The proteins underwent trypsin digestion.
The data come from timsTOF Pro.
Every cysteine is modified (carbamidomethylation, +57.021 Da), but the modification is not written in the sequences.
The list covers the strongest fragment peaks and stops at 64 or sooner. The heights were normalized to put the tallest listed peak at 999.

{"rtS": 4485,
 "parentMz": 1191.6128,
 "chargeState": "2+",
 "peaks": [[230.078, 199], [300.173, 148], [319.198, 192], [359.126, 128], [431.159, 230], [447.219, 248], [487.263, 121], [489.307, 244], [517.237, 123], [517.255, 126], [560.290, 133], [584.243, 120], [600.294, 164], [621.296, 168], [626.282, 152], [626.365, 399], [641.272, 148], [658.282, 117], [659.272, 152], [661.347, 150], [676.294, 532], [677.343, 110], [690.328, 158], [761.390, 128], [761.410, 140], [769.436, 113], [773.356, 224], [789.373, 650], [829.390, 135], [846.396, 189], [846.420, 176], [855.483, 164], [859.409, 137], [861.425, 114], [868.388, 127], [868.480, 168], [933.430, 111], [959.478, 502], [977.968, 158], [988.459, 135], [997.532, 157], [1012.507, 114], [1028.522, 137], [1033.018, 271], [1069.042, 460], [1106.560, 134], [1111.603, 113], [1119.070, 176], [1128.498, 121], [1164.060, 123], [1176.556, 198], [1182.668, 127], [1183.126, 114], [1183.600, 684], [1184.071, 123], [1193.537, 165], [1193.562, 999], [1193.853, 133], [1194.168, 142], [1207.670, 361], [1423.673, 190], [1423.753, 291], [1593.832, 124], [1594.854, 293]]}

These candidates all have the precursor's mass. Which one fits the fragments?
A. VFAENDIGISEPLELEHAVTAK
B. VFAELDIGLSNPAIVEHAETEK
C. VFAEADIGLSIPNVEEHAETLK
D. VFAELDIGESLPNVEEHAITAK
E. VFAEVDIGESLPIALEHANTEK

(A)

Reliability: high, 99%
Fragment matches:
b7	789.37
b6	676.29
b9	959.48
y6	626.37
y11	1207.67
y13	1423.75
y19^2	1033.02
b4	447.22
y5	489.31
y3	319.20
b8	846.40
y8	868.48
y9	997.53
b6-NH3	659.27
b3-H2O	300.17
b10-H2O	1028.52
y15	1593.83
b6-H2O	658.28